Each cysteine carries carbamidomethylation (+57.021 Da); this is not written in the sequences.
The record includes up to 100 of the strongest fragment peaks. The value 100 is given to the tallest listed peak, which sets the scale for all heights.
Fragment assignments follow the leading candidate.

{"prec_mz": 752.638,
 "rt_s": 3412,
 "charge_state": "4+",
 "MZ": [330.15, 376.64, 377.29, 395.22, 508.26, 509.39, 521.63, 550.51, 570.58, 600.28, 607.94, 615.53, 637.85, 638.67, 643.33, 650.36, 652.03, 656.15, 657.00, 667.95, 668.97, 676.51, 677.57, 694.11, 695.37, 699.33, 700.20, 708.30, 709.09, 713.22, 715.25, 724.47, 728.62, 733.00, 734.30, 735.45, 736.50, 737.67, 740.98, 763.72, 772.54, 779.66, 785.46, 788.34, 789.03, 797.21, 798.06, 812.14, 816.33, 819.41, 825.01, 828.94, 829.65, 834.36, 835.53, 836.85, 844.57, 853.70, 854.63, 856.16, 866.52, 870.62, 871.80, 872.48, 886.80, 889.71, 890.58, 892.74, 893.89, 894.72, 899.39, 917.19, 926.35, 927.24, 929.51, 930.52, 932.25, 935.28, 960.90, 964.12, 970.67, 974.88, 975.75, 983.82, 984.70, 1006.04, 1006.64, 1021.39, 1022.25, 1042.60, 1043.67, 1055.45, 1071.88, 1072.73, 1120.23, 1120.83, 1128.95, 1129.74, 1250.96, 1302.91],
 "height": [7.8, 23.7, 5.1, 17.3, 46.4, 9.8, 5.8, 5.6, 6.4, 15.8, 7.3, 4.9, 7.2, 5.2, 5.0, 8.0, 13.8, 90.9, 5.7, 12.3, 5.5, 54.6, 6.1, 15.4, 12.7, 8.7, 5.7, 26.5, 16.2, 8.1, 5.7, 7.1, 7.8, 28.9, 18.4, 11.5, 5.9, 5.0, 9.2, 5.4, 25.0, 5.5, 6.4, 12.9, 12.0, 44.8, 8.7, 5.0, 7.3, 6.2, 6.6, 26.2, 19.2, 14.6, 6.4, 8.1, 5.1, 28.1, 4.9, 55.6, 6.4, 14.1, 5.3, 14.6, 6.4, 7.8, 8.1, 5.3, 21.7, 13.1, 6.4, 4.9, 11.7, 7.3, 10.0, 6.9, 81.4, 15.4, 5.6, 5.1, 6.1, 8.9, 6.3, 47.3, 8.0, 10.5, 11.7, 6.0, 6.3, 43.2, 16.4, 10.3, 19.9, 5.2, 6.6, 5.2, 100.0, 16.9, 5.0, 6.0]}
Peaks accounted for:
m/z 395.22: y3
m/z 508.26: y4
m/z 866.52: y7
m/z 676.51: y11²⁺
m/z 733.00: y12²⁺
m/z 797.21: y13²⁺
m/z 853.70: y14²⁺
m/z 935.28: y15²⁺
m/z 983.82: y16²⁺
m/z 656.15: y16³⁺
m/z 694.11: y17³⁺
m/z 856.16: y22³⁺
m/z 932.25: y24³⁺
m/z 330.15: b3
m/z 929.51: b9
m/z 1042.60: b10
m/z 652.03: b12²⁺
m/z 708.30: b13²⁺
m/z 772.54: b14²⁺
m/z 828.94: b15²⁺
m/z 1006.04: b18²⁺
m/z 1071.88: b19²⁺
m/z 1128.95: b20²⁺
m/z 834.36: b22³⁺
m/z 699.33: b13-H2O²⁺
m/z 509.39: y4 iso1
m/z 930.52: b9 iso1
m/z 1043.67: b10 iso1
What it could be:
#1 TLDIGGDKELPYLQLPKEMNPFLGYR	almost certain
PTMs: none
Molecular formula: C138H215N33O40S
Theoretical neutral mass: 3006.5525 Da
Share of listed intensity explained: 59%
Bonds covered: 15 of 25
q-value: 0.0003
Source protein: Phosphoenolpyruvate-protein phosphotransferase (ptsI, P08838)

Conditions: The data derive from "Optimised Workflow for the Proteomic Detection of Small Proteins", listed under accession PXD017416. Sample origin: Bacillus subtilis subsp. subtilis str. 168. Sample conditions: strain: 168 trp+; material: cells (intracellular proteins); extract: Arg-C digest; method: LTQ Orbitrap Elite, CID. Fragmentation method: CID. Expect fragment mass errors of up to 0.5 m/z.